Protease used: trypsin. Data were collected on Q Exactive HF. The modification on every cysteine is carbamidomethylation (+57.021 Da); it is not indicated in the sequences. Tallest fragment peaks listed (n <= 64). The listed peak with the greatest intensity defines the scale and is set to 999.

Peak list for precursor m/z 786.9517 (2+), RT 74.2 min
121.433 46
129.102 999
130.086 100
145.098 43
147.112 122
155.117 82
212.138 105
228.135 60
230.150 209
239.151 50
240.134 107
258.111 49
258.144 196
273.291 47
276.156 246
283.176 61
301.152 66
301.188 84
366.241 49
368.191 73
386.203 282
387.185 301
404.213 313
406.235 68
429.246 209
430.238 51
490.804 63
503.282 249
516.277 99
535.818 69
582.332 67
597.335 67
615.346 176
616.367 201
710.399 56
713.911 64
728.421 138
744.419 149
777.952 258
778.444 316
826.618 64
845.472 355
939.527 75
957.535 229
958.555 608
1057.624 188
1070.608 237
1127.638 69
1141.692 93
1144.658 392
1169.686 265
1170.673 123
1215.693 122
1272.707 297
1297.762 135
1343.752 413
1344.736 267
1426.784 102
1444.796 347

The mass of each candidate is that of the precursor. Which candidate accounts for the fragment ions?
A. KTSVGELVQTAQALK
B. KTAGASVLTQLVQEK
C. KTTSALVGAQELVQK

B: KTAGASVLTQLVQEK. Matching the b and y ions to the spectrum gives 6 for A, 25 for B and 9 for C.

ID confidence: 99%
Peak annotations:
| m/z | ion |
|---|---|
| 129.10 | y1-H2O |
| 130.09 | y1-NH3 |
| 147.11 | y1 |
| 212.14 | b2-H2O |
| 228.14 | int(VQ) |
| 230.15 | b2 |
| 258.14 | y2-H2O |
| 276.16 | y2 |
| 283.18 | b3-H2O |
| 301.15 | int(TAGA) |
| 301.19 | b3 |
| 386.20 | y3-H2O |
| 387.19 | y3-NH3 |
| 404.21 | y3 |
| 406.24 | b9-H2O^2+ |
| 429.25 | b5 |
| 503.28 | y4 |
| 516.28 | b6 |
| 535.82 | b11^2+ |
| 597.34 | b7-H2O |
| 615.35 | b7 |
| 616.37 | y5 |
| 728.42 | b8 |
| 744.42 | y6 |
| 777.95 | precursor-H2O^2+ |
| 778.44 | precursor-NH3^2+ |
| 845.47 | y7 |
| 939.53 | b10-H2O |
| 957.54 | b10 |
| 958.56 | y8 |
| 1057.62 | y9 |
| 1070.61 | b11 |
| 1127.64 | y10-NH3 |
| 1141.69 | a12 |
| 1144.66 | y10 |
| 1169.69 | b12 |
| 1215.69 | y11 |
| 1272.71 | y12 |
| 1343.75 | y13 |
| 1426.78 | b14 |
| 1444.80 | y14 |